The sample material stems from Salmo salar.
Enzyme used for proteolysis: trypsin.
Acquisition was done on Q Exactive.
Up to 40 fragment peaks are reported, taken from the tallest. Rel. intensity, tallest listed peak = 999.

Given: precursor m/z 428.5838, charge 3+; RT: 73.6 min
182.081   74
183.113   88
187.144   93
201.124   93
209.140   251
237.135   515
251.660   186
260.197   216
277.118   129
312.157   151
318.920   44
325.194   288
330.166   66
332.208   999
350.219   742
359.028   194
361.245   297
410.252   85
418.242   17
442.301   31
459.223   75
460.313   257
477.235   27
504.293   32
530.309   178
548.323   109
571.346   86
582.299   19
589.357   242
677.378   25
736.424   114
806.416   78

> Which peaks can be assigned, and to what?
* 183.113 = internal VT-18
* 201.124 = internal VT
* 209.140 = a2
* 237.135 = b2
* 260.197 = y2
* 277.118 = internal FE
* 312.157 = internal EVT-18
* 330.166 = internal EVT
* 332.208 = b3-18
* 350.219 = b3
* 361.245 = y3
* 442.301 = y4-18
* 460.313 = y4
* 477.235 = internal TFEV
* 530.309 = b5-18
* 548.323 = b5
* 571.346 = y5-18
* 589.357 = y5
* 677.378 = b6-18
* 736.424 = y6
* 806.416 = b7-18

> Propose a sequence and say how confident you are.
HVLPTFEVTLK
Certainty: 99%